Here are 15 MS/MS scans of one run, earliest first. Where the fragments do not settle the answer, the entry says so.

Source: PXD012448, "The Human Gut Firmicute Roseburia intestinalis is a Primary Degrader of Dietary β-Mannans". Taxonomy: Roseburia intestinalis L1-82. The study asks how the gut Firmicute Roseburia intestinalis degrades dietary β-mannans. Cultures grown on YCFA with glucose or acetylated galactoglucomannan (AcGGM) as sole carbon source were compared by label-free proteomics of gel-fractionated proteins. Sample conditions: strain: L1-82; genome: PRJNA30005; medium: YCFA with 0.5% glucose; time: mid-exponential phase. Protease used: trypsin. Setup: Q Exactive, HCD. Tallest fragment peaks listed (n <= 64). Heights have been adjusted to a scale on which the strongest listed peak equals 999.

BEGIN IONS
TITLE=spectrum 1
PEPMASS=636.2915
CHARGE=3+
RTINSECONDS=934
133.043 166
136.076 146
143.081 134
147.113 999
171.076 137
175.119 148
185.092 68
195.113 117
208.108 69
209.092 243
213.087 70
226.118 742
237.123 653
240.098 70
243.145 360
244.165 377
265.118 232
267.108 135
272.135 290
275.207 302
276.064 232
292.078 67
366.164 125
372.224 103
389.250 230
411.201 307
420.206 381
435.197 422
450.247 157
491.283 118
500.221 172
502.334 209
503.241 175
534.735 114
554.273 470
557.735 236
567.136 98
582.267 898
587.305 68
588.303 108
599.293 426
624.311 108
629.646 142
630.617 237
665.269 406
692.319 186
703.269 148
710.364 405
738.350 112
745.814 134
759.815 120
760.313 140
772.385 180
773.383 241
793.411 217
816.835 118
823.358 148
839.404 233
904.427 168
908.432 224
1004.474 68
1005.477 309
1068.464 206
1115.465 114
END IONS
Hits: {"EQLMHAMQEANNEHPK": 0.60}
Peak assignments:
- y1, 147.113
- y2, 244.165
- y5, 624.311
- y6, 738.350
- y13-NH3(2+), 760.313
- b2-H2O, 240.098
- b6-H2O, 692.319
- b7-H2O, 823.358
- parent-NH3(3+), 630.617

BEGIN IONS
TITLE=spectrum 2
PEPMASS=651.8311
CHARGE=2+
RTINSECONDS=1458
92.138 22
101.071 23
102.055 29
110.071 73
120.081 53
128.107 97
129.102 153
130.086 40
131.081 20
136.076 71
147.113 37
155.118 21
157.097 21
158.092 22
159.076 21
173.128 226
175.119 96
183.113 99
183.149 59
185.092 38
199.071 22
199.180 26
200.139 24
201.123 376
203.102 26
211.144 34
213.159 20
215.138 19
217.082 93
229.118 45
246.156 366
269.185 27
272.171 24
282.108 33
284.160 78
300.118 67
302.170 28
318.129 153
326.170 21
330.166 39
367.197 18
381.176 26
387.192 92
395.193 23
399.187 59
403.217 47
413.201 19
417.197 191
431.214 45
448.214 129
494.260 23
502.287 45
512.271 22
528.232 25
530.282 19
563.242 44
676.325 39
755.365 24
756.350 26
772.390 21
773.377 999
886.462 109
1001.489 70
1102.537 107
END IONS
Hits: no reliable match

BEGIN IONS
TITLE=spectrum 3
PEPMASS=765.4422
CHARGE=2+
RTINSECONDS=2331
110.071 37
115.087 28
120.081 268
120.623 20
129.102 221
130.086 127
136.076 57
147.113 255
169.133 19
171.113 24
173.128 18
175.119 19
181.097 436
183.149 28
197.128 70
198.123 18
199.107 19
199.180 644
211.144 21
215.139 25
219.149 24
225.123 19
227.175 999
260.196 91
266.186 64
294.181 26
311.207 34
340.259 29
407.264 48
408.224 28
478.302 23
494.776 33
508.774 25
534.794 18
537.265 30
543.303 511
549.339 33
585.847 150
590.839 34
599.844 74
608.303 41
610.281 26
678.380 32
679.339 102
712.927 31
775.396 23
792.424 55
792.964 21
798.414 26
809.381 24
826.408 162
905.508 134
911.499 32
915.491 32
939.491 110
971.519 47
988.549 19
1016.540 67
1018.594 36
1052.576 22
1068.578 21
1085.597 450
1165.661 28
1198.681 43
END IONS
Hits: unknown

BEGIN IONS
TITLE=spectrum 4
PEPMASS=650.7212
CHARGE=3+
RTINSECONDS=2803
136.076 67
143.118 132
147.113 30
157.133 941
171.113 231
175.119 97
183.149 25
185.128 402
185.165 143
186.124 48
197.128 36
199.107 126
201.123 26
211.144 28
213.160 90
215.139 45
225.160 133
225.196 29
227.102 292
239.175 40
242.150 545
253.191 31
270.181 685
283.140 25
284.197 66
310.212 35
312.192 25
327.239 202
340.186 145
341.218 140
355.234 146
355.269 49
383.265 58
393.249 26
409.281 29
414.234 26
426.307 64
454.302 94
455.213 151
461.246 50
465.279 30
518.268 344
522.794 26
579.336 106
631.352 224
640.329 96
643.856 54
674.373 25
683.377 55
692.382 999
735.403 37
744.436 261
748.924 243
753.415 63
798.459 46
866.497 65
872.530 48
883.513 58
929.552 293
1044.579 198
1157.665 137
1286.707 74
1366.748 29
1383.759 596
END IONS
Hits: {"AIGLVIPELNGKLIGSAQR isolated at M+1": 0.90}
Modifications: none
Order not shown by the fragments: A1-I2, I6-N10, S16-Q18
Peak assignments:
- y1, 175.119
- y4, 461.246
- y5, 518.268
- y6, 631.352
- y7, 744.436
- y8, 872.530
- y9, 929.552
- y9(2+), 465.279
- b2, 185.128
- b3, 242.150
- b4, 355.234
- b5, 454.302
- y13-NH3(2+), 683.377
- a2, 157.133
- a4, 327.239
- a5, 426.307
- int(GLV), 270.181
- int(IGL), 284.197
- int(VIP), 310.212
- int(IPE), 340.186
- int(KLI), 355.269
- int(IGLV), 383.265

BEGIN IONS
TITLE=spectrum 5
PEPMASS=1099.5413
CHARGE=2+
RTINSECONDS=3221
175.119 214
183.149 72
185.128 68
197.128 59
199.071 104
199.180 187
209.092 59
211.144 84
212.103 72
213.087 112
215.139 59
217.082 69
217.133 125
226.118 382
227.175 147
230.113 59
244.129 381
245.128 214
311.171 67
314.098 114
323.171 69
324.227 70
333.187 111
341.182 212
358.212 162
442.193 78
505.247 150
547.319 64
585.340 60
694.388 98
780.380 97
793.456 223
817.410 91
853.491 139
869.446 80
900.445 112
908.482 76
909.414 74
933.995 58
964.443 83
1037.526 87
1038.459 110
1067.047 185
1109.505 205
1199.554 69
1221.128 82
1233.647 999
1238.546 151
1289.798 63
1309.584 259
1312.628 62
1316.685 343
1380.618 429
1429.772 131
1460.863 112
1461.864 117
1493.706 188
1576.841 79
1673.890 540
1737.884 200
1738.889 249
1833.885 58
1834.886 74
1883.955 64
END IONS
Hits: unidentified

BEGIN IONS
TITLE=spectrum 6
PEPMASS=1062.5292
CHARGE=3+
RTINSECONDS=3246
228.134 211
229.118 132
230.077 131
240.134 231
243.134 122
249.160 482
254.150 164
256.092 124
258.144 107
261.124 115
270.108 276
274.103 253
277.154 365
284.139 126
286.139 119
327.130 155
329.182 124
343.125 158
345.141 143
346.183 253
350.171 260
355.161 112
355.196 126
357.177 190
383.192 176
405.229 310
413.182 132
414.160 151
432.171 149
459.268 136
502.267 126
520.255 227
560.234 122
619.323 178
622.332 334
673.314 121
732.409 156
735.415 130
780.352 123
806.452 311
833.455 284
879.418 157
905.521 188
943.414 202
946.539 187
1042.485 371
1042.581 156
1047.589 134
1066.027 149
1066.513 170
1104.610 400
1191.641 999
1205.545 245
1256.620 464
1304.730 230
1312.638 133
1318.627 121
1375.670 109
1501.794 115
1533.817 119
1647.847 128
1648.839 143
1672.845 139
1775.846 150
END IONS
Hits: unassigned

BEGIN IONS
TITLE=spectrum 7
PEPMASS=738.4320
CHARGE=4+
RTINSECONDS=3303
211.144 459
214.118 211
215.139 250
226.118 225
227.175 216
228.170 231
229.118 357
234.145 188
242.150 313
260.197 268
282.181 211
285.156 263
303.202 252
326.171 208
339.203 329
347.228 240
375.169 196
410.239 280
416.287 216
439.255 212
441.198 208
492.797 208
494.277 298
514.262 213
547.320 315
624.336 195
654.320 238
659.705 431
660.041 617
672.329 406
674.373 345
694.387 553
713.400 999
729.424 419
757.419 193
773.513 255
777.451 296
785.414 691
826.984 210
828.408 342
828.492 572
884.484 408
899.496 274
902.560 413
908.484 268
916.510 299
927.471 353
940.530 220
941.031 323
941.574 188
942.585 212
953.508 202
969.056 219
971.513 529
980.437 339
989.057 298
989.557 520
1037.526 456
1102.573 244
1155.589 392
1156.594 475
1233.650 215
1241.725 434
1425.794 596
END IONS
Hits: unassigned

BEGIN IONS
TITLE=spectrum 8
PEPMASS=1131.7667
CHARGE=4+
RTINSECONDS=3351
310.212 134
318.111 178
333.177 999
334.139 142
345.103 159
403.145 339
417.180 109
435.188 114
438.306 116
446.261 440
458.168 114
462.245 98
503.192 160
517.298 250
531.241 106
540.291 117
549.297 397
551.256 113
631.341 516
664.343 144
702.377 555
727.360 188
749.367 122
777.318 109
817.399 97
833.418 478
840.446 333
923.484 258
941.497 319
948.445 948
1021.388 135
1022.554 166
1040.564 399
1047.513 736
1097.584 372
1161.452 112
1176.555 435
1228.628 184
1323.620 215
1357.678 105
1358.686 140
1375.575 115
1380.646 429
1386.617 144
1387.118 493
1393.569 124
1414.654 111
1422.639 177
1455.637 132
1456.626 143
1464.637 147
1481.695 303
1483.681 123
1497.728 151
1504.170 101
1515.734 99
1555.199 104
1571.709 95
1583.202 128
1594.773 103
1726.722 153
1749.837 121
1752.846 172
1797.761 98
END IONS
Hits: unknown

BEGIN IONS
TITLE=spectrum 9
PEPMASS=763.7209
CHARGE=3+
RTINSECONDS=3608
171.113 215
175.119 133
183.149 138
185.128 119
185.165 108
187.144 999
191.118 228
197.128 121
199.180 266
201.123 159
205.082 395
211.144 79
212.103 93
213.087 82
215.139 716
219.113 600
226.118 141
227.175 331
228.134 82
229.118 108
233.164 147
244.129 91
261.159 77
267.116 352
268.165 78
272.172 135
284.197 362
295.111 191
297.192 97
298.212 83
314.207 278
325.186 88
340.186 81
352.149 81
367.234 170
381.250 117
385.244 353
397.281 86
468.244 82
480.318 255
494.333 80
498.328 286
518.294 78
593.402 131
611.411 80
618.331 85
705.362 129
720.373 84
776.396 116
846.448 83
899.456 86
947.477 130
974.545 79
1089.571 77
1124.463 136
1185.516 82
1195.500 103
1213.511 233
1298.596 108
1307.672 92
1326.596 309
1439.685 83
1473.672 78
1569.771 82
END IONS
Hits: {"TIVALLPDSGDRYYSTALFAD isolated at M+1": 0.90}
Modifications: none
Order not shown by the fragments: T1-I2, P7-L18, A20-D21
Peak assignments:
- y2, 205.082
- y3, 352.149
- b2, 215.139
- b3, 314.207
- b4, 385.244
- b5, 498.328
- b6, 611.411
- b2-H2O, 197.128
- b4-H2O, 367.234
- b5-H2O, 480.318
- b6-H2O, 593.402
- a2, 187.144
- int(IVA), 284.197
- int(ALL), 298.212
- int(IVAL), 397.281

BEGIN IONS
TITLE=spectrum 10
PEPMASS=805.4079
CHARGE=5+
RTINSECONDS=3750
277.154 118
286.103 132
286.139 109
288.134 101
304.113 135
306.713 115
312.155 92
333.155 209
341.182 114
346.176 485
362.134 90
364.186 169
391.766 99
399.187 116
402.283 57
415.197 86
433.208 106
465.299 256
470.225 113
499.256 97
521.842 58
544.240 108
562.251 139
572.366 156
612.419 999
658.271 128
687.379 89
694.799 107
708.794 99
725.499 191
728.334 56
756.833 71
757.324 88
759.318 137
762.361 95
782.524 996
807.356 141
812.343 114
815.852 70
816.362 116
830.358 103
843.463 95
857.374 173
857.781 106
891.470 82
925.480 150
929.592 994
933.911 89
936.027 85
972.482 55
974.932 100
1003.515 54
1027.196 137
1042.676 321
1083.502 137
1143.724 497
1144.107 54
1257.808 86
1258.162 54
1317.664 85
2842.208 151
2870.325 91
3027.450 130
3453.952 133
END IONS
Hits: not identified

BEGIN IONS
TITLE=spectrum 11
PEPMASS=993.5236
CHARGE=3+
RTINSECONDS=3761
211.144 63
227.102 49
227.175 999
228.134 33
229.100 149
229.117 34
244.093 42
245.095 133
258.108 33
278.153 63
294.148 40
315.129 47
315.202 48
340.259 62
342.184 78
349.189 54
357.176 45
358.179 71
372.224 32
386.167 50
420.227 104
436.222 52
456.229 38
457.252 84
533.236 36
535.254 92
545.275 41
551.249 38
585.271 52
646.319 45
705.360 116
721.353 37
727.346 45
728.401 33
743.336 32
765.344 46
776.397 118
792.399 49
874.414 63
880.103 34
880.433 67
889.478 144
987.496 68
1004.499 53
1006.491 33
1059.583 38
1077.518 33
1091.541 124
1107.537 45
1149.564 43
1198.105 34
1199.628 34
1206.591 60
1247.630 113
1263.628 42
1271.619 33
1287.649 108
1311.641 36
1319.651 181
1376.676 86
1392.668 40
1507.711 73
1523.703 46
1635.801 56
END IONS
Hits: none found

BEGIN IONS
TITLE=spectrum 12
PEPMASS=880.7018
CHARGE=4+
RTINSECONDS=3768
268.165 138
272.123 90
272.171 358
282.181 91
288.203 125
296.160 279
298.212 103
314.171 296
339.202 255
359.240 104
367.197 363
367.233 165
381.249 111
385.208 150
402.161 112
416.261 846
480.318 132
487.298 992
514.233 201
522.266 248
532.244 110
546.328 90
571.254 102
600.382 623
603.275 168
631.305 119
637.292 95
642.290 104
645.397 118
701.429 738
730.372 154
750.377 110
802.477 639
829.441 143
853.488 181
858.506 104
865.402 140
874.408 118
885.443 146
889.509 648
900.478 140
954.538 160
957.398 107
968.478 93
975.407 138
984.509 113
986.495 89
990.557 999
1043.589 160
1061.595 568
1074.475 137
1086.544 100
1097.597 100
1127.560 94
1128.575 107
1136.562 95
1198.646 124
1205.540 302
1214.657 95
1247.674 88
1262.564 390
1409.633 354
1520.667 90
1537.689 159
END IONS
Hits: no peptide assigned
Seems to contain ions of: EALAM[Oxidation]GADEAVLVTDRVLGGADTWATSTTIAGALR (4+), giving y2 288.203, b3 314.171, y3 359.240, b4 385.208, y4 416.261, y5 487.298, b5 532.244, y6 600.382, y7 701.429, y8 802.477, y9 889.509, b10 975.407, y10 990.557, y11 1061.595, b11 1074.475, y12 1247.674

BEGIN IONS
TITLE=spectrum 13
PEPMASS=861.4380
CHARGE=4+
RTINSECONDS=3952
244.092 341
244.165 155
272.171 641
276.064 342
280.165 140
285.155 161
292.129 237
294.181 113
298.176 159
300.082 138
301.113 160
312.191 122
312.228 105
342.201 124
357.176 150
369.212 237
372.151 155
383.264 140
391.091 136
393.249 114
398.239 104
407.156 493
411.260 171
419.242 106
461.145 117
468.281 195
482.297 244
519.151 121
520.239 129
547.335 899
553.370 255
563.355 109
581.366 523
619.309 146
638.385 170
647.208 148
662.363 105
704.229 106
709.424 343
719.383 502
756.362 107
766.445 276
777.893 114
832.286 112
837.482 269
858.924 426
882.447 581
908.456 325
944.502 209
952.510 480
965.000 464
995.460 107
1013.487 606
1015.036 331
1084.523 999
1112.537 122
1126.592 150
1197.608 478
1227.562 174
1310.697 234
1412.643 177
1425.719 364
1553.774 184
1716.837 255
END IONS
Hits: unknown

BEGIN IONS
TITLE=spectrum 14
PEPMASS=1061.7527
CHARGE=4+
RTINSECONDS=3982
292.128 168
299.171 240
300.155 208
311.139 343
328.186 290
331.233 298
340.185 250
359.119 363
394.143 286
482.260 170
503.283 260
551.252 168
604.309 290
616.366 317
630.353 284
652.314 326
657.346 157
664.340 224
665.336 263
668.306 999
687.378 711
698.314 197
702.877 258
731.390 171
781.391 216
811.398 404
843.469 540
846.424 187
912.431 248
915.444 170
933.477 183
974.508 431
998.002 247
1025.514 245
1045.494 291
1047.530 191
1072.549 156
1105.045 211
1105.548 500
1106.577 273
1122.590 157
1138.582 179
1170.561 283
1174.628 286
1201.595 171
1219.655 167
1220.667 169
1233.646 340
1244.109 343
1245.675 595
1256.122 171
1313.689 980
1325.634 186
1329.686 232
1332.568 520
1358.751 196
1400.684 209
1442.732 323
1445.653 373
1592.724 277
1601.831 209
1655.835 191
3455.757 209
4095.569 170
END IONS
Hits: no confident match
Seems to contain ions of: KDYQYLYADGDLFYFMDVETYDQIALSKDDIGDALK (4+), giving y3 331.233, y5 503.283, y6 616.366, b5 698.314, y7 731.390, b6 811.398, y8 846.424, b8 1045.494, y11 1174.628, y12 1245.675, b11 1332.568, y13 1358.751, b12 1445.653, b13 1592.724, y15 1601.831

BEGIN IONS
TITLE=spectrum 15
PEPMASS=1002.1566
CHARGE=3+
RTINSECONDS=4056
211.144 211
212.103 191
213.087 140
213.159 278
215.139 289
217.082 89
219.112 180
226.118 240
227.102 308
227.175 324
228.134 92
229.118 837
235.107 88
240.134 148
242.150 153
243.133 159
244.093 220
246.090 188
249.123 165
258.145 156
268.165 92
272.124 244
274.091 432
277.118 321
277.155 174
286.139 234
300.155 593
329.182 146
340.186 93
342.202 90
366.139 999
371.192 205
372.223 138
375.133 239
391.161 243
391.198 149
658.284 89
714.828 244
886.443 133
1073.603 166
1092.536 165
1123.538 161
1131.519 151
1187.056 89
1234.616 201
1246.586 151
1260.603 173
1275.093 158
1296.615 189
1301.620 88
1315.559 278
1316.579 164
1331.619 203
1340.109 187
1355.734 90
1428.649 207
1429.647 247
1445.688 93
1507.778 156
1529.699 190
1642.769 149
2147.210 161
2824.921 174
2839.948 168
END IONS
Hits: not identified